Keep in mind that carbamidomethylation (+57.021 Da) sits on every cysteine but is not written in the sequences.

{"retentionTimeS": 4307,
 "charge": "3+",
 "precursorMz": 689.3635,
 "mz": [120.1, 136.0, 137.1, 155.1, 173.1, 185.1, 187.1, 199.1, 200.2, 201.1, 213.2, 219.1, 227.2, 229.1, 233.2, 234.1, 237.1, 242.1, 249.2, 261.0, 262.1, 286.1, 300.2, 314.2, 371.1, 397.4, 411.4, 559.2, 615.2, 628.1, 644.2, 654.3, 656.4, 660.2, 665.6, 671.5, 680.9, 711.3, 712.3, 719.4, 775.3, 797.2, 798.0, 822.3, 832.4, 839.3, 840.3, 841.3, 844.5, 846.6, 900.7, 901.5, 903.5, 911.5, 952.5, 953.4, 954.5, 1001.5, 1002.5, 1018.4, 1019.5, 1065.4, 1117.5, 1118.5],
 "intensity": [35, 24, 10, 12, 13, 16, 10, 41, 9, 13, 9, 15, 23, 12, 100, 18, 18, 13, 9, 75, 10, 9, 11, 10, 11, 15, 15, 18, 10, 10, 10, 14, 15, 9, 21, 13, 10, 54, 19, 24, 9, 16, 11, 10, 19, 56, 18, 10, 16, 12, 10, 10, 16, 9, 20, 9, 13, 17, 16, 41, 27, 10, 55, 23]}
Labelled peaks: y5 = 654.3 | y6 +G = 711.3 | y7 +Q = 839.3 | y8 +I = 952.5 | b2 +LI = 227.2 | b3 +S = 314.2 | b10 = 1001.5 | y2-NH3 = 229.1 | y7-NH3 = 822.3 | a2 = 199.1 | a3 = 286.1 | imm(Y) = 136.0 | y6 iso1 = 712.3 | y7 iso1 = 840.3 | y8 iso1 = 953.4
Match: LISMGLSAVEIIQGYNMAR
Confidence in the match: very likely, 90%
Could also be: -
Chemical formula: C90H152N24O27S2; Mass error: -0.7 ppm; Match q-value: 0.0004; Organism: Saccharomyces cerevisiae; Residues the ladder does not order: M4-E10, Y15-R19

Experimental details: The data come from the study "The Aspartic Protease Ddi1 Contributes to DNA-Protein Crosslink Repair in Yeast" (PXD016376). The sample under study is from Saccharomyces cerevisiae. The protease here was trypsin. Peptides were fragmented with HCD and the spectra were recorded on Orbitrap Fusion. Low-resolution MS/MS; allow 0.5 m/z on fragment masses.